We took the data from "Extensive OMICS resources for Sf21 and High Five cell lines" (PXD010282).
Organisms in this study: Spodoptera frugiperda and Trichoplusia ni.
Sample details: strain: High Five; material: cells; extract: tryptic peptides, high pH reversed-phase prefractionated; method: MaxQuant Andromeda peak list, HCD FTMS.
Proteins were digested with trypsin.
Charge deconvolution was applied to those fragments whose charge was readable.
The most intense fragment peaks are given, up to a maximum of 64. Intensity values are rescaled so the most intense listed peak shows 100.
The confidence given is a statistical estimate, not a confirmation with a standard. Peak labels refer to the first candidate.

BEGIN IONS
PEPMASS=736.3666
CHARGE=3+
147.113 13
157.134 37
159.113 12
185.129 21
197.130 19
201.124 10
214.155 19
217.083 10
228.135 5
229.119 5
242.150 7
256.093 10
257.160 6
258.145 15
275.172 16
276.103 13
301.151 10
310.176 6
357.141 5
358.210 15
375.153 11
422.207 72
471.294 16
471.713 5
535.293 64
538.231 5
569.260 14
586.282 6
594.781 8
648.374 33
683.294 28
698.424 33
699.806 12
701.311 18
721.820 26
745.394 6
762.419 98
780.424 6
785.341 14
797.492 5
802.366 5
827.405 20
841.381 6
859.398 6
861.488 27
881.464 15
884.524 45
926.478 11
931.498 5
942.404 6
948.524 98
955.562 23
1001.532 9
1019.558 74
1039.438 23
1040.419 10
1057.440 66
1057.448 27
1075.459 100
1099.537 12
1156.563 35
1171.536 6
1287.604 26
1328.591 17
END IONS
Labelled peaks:
y1 +K	147.113
y2 +Q	275.172
y3 +M[+15.9949]	422.207
y4 +L	535.293
y5 +I	648.374
y6 +N	762.419
y7 +V	861.488
y8 +S	948.524
y9 +A	1019.558
b2 +QI	242.150
b5 +ENT	586.282
b6 +D	701.311
b7 +T	802.366
b10 +GTD	1075.459
y2-H2O	257.160
y2-NH3	258.145
y3-CH4SO	358.210
y4-CH4SO	471.294
y6-CH4SO	698.424
y6-NH3	745.394
y7-CH4SO	797.492
y8-CH4SO	884.524
y8-NH3	931.498
y9-CH4SO	955.562
b5-NH3	569.260
b6-H2O	683.294
b10-H2O	1057.440
b13-H2O	1328.591
a2	214.155
internal-LA-CO	157.134
internal-LA	185.129
internal-DL-CO	201.124
internal-TD	217.083
internal-NI	228.135
internal-DL	229.119
internal-M[+15.9949]Q	276.103
internal-SVN	301.151
internal-TDTG	375.153
Sequence: QIENTDTGTDLASVNILM[+15.9949]QK
Estimated confidence: 0.99
Monoisotopic mass: 2206.0787 Da; Bonds covered: 14 of 19; Residues the ladder does not order: Q1-I2, E3-T5, G8-D10